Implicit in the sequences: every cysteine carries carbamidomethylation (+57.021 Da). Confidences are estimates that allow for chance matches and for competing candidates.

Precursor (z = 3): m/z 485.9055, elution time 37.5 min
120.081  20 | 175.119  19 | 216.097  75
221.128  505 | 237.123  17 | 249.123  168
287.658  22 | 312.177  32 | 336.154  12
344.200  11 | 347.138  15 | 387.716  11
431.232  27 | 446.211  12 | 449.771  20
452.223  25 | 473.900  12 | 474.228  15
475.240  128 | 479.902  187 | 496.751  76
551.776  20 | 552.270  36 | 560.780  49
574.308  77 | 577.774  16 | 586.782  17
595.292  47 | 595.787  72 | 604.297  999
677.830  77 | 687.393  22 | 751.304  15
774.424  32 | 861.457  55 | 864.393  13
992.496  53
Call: TFSQMSSLVYHR
Certainty: very high
Mods: none | Precursor mass error: -2.0 ppm | Bond coverage: 11 of 11 | Precursor neutral mass: 1454.695 Da | Order not fixed by the main ion series: none
Fragment assignments: y10^2 = 604.30 | a2 = 221.13 | p-18^3 = 479.90 | b2 = 249.12 | y3 = 475.24 | y11^2 = 677.83 | y4 = 574.31 | y8^2 = 496.75 | internal SQ = 216.10 | y10-17^2 = 595.79 | y7 = 861.46 | y8 = 992.50 | y9^2 = 560.78 | y10-18^2 = 595.29 | y9-17^2 = 552.27 | y2 = 312.18 | y6 = 774.42 | y7^2 = 431.23 | y11^3 = 452.22 | y4^2 = 287.66 | y5 = 687.39 | y9-18^2 = 551.78 | imm F = 120.08 | y1 = 175.12 | internal SQM = 347.14 | b7-18 = 751.30 | b8-18 = 864.39 | b3 = 336.15 | y5^2 = 344.20 | y6^2 = 387.72

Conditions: Recorded for this sample: run type: standard. Fragmentation was carried out by HCD. Material: synthetic peptides.